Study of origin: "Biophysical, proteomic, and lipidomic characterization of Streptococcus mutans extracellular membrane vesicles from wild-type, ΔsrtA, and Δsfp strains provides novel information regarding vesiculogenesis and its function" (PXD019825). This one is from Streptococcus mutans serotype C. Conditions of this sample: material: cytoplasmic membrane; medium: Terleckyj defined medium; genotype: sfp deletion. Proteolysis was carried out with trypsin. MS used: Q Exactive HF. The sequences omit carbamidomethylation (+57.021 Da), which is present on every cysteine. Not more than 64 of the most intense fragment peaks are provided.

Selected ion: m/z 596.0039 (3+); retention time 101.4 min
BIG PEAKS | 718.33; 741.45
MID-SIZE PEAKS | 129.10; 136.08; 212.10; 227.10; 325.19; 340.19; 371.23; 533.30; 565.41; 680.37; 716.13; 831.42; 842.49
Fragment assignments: y1-H2O = 129.10, imm(Y) = 136.08, b2 = 212.10, int. PE = 227.10, b3 = 325.19, int. PEL = 340.19, y7++ = 371.23, b6 = 718.33, y7 = 741.45, b7 = 831.42, y8 = 842.49
Sequence: NPLTYEIITPELVGVK
Confidence: 90%
Other contenders: nothing close
Modifications: none
Calculated mass: 1784.9924 Da
Mass error: -1.4 ppm
Bond coverage: 6 of 15
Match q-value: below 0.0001
Protein match: 2-isopropylmalate synthase (leuA, A0AAX1K392)
Taxon: Streptococcus mutans